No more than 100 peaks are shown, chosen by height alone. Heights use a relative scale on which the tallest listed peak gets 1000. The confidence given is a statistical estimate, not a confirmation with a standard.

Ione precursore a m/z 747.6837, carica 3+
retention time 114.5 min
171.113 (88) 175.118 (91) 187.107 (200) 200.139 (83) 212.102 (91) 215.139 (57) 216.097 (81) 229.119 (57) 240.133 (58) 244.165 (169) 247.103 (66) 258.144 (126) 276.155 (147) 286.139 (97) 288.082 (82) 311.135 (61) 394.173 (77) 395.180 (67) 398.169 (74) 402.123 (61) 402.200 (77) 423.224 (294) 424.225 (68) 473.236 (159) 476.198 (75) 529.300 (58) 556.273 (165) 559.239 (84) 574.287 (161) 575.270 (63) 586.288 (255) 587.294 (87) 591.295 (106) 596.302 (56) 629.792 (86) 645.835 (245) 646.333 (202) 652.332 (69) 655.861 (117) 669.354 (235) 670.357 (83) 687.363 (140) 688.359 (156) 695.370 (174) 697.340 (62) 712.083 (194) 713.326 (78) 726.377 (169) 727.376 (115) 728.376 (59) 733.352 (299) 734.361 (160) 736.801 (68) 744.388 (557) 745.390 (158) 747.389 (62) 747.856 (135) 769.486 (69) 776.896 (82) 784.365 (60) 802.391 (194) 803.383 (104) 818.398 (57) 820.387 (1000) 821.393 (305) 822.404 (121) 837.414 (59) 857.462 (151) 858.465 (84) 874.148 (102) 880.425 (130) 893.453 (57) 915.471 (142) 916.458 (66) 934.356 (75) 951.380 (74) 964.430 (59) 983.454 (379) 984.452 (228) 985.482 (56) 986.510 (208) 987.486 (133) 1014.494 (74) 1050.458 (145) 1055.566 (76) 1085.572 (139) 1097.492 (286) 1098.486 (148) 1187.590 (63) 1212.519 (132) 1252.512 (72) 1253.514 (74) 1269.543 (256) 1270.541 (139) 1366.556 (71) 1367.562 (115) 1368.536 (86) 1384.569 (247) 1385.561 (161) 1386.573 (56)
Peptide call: TNK[+58.0055]ATIGIDGDNYSFYFEK 75%
Neutral mass: 2240.029 Da
Fragment annotation: 171.113 [internal-IG], 215.139 [internal-TI], 216.097 [b2], 229.119 [internal-ID], 258.144 [y2-H2O], 276.155 [y2], 286.139 [internal-GID], 288.082 [internal-DGD], 398.169 [internal-YSF], 402.123 [internal-DGDN], 402.200 [b3], 423.224 [y3], 424.225 [y3 isotope], 473.236 [b4], 556.273 [b5-H2O], 574.287 [b5], 586.288 [y4], 587.294 [y4 isotope], 629.792 [b12²⁺], 669.354 [b6-H2O], 670.357 [b6-H2O isotope], 687.363 [b6], 726.377 [b7-H2O], 727.376 [b7-H2O isotope], 728.376 [b7-H2O 2nd isotope], 733.352 [y5], 734.361 [y5 isotope], 744.388 [b7], 745.390 [b7 isotope], 820.387 [y6], 821.393 [y6 isotope], 822.404 [y6 2nd isotope], 857.462 [b8], 858.465 [b8 isotope], 983.454 [y7], 984.452 [y7 isotope], 1097.492 [y8], 1098.486 [y8 isotope], 1212.519 [y9], 1252.512 [y10-NH3], 1253.514 [y10-NH3 isotope], 1269.543 [y10], 1270.541 [y10 isotope], 1366.556 [y11-H2O], 1367.562 [y11-H2O isotope], 1384.569 [y11], 1385.561 [y11 isotope], 1386.573 [y11 2nd isotope]

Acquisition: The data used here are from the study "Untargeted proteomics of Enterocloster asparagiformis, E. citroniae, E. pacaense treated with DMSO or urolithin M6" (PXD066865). The sample: material: cell lysate; treatment: vehicle (DMSO); time: 4 h. The peptides come from proteins digested with trypsin. Instrument used: Orbitrap Fusion.